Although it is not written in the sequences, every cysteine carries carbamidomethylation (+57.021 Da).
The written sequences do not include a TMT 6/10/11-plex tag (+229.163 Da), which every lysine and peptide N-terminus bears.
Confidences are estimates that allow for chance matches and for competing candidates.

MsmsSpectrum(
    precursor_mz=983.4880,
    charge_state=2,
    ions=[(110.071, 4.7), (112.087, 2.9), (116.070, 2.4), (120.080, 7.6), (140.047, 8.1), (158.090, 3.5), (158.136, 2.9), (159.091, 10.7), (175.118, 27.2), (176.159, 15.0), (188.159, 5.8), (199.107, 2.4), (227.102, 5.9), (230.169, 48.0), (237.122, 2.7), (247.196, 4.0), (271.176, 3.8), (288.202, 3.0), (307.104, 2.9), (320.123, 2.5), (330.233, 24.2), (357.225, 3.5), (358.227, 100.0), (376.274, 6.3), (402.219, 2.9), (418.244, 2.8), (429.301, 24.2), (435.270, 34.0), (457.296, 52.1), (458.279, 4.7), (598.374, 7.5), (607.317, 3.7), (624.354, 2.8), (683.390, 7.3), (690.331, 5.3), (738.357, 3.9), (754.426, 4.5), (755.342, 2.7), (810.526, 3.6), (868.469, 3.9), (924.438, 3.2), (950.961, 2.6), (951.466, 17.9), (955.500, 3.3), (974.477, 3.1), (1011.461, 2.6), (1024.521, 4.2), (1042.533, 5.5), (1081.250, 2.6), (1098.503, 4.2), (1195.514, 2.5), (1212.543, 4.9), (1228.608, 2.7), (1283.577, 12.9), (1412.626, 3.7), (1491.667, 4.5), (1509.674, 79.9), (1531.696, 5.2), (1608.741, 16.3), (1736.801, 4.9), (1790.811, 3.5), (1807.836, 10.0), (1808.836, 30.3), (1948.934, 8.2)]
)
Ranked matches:
1. QVPEANSSWMGDFIR, confident, 99%
Matched intensity: 77%; From protein: Acetyltransferase component of pyruvate dehydrogenase complex (NEMVEDRAFT_v1g227398, A7SQK2); Location: 258-272; Organism: Nematostella vectensis; Neutral mass: 1964.961 Da; Residues whose order the peaks leave open: G11-D12
Peak assignments: 175.118 (y1+ +R); 288.202 (y2+ +I); 435.270 (y3+ +F); 607.317 (y5+ +GD); 738.357 (y6+ +M); 924.438 (y7+ +W); 1011.461 (y8+ +S); 1098.503 (y9+ +S); 1212.543 (y10+ +N); 1283.577 (y11+ +A); 1412.626 (y12+ +E); 1509.674 (y13+ +P); 755.342 (y13++); 1608.741 (y14+ +V); 358.227 (b1+ +Q); 457.296 (b2+ +V); 683.390 (b4+ +PE); 754.426 (b5+ +A); 868.469 (b6+ +N); 955.500 (b7+ +S); 1042.533 (b8+ +S); 1228.608 (b9+ +W); 1531.696 (b12+ +MGD); 158.090 (y1-NH3+); 271.176 (y2-NH3+); 418.244 (y3-NH3+); 1195.514 (y10-NH3+); 1491.667 (y13-H2O+); 1024.521 (b8-H2O+); 330.233 (a1+); 429.301 (a2+); 974.477 (precursor-H2O++); 199.107 (internal PE-CO); 227.102 (internal PE); 320.123 (internal GDF); 112.087 (imm(R-NH3)); 120.080 (imm(F)); 159.091 (imm(W)); 230.169 (cleaved tag)

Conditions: The sample was prepared from Nematostella vectensis. The protease used was trypsin. Instrument: Q Exactive.